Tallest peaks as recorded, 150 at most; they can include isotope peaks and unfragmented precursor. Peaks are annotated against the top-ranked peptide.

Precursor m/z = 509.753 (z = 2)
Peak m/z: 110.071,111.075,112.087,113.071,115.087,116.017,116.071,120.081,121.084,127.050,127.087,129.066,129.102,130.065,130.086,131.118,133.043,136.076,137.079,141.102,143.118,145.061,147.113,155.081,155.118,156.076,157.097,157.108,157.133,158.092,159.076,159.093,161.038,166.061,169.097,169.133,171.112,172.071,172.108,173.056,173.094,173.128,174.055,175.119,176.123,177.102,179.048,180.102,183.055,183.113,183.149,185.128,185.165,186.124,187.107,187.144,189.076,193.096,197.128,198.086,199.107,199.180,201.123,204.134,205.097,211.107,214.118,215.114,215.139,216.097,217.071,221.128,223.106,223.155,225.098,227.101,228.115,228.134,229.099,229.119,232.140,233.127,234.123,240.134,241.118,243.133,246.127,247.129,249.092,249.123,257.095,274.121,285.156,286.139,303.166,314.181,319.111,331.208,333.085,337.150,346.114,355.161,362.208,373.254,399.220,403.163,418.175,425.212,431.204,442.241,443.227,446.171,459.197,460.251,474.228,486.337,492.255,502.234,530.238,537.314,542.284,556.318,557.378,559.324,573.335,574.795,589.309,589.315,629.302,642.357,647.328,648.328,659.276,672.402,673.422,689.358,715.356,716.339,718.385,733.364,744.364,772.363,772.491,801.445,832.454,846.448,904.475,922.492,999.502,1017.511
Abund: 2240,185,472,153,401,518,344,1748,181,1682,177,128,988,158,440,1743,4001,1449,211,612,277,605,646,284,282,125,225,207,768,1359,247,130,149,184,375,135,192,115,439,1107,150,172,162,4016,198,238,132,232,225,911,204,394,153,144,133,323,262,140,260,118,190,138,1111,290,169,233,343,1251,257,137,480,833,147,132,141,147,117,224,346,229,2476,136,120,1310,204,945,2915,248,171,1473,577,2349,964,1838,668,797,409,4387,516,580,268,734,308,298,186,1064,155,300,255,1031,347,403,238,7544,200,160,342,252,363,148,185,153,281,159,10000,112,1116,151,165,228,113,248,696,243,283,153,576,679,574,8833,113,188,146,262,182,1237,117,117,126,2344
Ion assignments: 175.119 y1; 232.140 y2; 331.208 y3; 460.251 y4; 573.335 y5; 733.364 y6; 846.448 y7; 173.056 b2; 286.139 b3; 446.171 b4; 157.108 y1-H2O; 158.092 y1-NH3; 215.114 y2-NH3; 314.181 y3-NH3; 442.241 y4-H2O; 443.227 y4-NH3; 715.356 y6-H2O; 716.339 y6-NH3; 145.061 a2; 418.175 a4; 129.102 internal VG-CO; 157.097 internal VG; 201.123 internal DL-CO; 215.139 internal IE-CO; 229.119 internal DL; 243.133 internal IE; 246.127 internal LC[Carbamidomethyl]-CO; 274.121 internal LC[Carbamidomethyl]; 399.220 internal IEVG; 403.163 internal C[Carbamidomethyl]IE; 502.234 internal DLC[Carbamidomethyl]I; 112.087 imm R-NH3; 133.043 imm C(cam); 176.123 y1 M+1; 247.129 internal LC[Carbamidomethyl]-CO M+1
Matches:
- GDLC[Carbamidomethyl]IEVGR, 99%
Modified residues: carbamidomethylation on C4; Molecular formula: C41H71N13O15S; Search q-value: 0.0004; Precursor neutral mass: 1017.491 Da; Order taken from the database: G1-D2

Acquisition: Species listed for the study: Spodoptera frugiperda and Trichoplusia ni. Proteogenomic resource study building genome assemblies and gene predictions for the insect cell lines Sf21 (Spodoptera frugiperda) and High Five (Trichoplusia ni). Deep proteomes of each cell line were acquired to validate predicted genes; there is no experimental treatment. Conditions of this sample: strain: Sf21; material: cells; extract: tryptic peptides, high pH reversed-phase prefractionated; method: MaxQuant Andromeda peak list, HCD FTMS. The peptides come from proteins digested with trypsin. Where isotope peaks gave a fragment's charge, it was converted to its singly charged m/z.